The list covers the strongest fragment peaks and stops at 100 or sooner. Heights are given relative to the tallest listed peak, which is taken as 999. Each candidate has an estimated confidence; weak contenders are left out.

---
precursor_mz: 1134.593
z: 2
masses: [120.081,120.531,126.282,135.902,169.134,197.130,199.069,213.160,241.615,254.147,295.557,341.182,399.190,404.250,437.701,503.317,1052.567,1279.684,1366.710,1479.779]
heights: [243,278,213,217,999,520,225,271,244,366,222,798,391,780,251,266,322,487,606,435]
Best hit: SDVPVGSFLSGGIDSSFIVSVAK
Assignment confidence: 0.90
Modifications: none; Calculated monoisotopic mass: 2267.1685 Da; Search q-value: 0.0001; Protein match: Asparagine synthetase [glutamine-hydrolyzing] 1 (asnB, P54420); Species: Bacillus subtilis; Measured neutral mass: 2267.171 Da; Order not shown by the fragments: S1-P4, V5-F8, G11-I13, D14-I18, S20-K23
Peak identities: 169.134: internal-VP-CO | 341.182: internal-PVGS | 404.250: y4 | 1366.710: y14 | 197.130: internal-VP | 1279.684: y13 | 1479.779: y15 | 399.190: b4 | 254.147: internal-PVG | 1052.567: y10 | 213.160: internal-IV | 503.317: y5 | 120.081: imm F

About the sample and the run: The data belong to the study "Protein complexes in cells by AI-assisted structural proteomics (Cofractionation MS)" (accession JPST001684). Species: Bacillus subtilis subsp. subtilis str. 168. Sample details: strain: 168. Digestion: trypsin. Spectra from Q Exactive.